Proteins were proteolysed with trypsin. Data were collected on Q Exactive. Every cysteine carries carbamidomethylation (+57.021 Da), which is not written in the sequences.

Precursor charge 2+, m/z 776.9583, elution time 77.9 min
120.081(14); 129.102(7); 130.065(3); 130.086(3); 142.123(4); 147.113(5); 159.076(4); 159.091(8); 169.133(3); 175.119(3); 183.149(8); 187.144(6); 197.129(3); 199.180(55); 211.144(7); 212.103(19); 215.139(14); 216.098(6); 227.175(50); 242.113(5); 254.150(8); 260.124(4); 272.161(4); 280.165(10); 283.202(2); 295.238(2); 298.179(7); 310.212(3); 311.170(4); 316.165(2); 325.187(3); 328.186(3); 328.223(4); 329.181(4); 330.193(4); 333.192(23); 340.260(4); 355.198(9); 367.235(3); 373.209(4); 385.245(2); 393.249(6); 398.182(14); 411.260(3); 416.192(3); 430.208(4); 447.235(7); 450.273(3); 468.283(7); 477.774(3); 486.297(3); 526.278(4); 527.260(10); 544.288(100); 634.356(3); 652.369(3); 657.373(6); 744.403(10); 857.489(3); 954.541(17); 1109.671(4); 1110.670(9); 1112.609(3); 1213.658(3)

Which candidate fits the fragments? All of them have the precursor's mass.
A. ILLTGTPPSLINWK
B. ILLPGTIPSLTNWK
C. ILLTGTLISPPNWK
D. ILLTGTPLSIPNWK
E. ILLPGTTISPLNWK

D, ILLTGTPLSIPNWK.

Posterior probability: 99%
Labelled peaks:
y4: 544.288
a2: 199.180
b2: 227.175
y2: 333.192
int. PN: 212.103
y8: 954.541
int. LT: 215.139
int. PNW: 398.182
y4-NH3: 527.260
y6: 744.403
int. PL-CO: 183.149
immonium W: 159.091
int. LTG-H2O: 254.150
int. PL: 211.144
y1-H2O: 129.102
y3: 447.235
int. LT-CO: 187.144
y5: 657.373
int. TGT-H2O: 242.113
y1: 147.113
y3-NH3: 430.208
int. LTGT: 373.209
int. TG: 159.076
y4-H2O: 526.278
int. LLT: 328.223
int. TGT: 260.124
int. LTG: 272.161
b3: 340.260
int. LT-H2O: 197.129
int. LLT-H2O: 310.212
y11: 1213.658
y7: 857.489
int. IPN: 325.187
y8²⁺: 477.774
y1-NH3: 130.086
y10: 1112.609
int. PLSI: 411.260
int. LLTG: 385.245
y2-NH3: 316.165